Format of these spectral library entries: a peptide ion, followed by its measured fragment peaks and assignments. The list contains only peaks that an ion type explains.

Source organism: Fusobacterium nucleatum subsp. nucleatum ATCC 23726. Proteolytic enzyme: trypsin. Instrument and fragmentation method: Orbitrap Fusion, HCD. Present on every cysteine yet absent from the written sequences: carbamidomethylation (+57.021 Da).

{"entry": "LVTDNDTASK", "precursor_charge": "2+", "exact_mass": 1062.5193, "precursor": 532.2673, "Mz": [129.1023, 130.0864, 147.1128, 185.1650, 189.0874, 201.1237, 213.1600, 216.1341, 217.0823, 230.0778, 234.1452, 305.1824, 313.1148, 331.1252, 345.1054, 388.2201, 406.2303, 446.1530, 466.7203, 521.2571, 523.2607, 635.3010, 750.3276, 833.3659, 851.3748, 932.4324, 950.4437], "I": [7, 2, 8, 100, 3, 3, 21, 2, 6, 2, 10, 13, 5, 4, 2, 2, 19, 8, 4, 7, 2, 18, 12, 7, 70, 2, 8], "ion": ["y(1)-H2O", "y(1)-NH3", "y(1)", "a(2)", "internal TD-CO", "internal VT", "b(2)", "y(2)-H2O", "internal TD", "internal DN", "y(2)", "y(3)", "internal TDN-H2O", "internal TDN", "internal DND", "y(4)-H2O", "y(4)", "internal TDND", "y(9)-H2O++", "y(5)", "p-H2O++", "y(6)", "y(7)", "y(8)-H2O", "y(8)", "y(9)-H2O", "y(9)"]}
Confidence: near certain

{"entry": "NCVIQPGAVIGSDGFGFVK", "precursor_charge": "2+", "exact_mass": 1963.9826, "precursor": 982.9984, "Mz": [155.0815, 185.1649, 213.1602, 226.1189, 232.1118, 242.1501, 246.1815, 247.0862, 258.0547, 260.1068, 275.0813, 283.1405, 325.1877, 346.1547, 357.1234, 374.1500, 393.2506, 438.2723, 450.2722, 487.2344, 597.3401, 654.3625, 769.3899, 856.4220, 895.4346, 913.4438, 1026.5277, 1125.5944, 1253.6539, 1332.6957, 1350.7073, 1460.7589, 1461.7463], "I": [3, 5, 3, 9, 4, 4, 7, 6, 7, 5, 93, 39, 15, 6, 9, 100, 4, 7, 10, 14, 6, 46, 20, 9, 4, 31, 20, 7, 6, 6, 41, 4, 10], "ion": ["internal PG", "internal VI-CO", "internal VI", "internal QP", "internal CV-CO", "internal IQ", "y(2)", "a(2)", "b(2)-NH3", "internal CV", "b(2)", "internal QPG", "internal PGAV", "a(3)", "b(3)-NH3", "b(3)", "y(3)", "internal VIQP", "y(4)", "b(4)", "y(5)", "y(6)", "y(7)", "y(8)", "y(9)-H2O", "y(9)", "y(10)", "y(11)", "y(13)", "y(14)-H2O", "y(14)", "y(15)-H2O", "y(15)-NH3"]}
Confidence: near certain

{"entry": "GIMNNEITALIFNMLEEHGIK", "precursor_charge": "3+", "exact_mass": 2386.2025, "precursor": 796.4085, "Mz": [171.1129, 173.0921, 197.1286, 199.1806, 215.1392, 227.1756, 229.0934, 244.0931, 246.0910, 262.1190, 268.1660, 286.1765, 308.1720, 317.2188, 357.1776, 358.1363, 360.1335, 399.2609, 436.2669, 454.2782, 489.1771, 565.3097, 583.3208, 712.3644, 825.4487, 956.4880, 1053.5061, 1070.5314, 1200.5801, 1217.6000, 1330.6849, 1443.7703, 1514.8051, 1615.8535], "I": [26, 13, 11, 11, 14, 7, 18, 18, 22, 14, 18, 36, 9, 16, 12, 24, 9, 14, 7, 51, 12, 8, 32, 38, 45, 32, 8, 50, 12, 100, 50, 20, 12, 20], "ion": ["b(2)", "internal TA", "internal IT-H2O", "internal LI-CO", "internal IT", "internal LI", "internal NN", "internal NE", "internal MN", "internal FN", "internal ITA-H2O", "internal ITA", "internal HGI", "y(3)", "internal NEI", "internal NNE", "internal MNN", "internal ITAL", "y(4)-H2O", "y(4)", "internal MNNE", "y(5)-H2O", "y(5)", "y(6)", "y(7)", "y(8)", "y(9)-NH3", "y(9)", "y(10)-NH3", "y(10)", "y(11)", "y(12)", "y(13)", "y(14)"]}
Confidence: near certain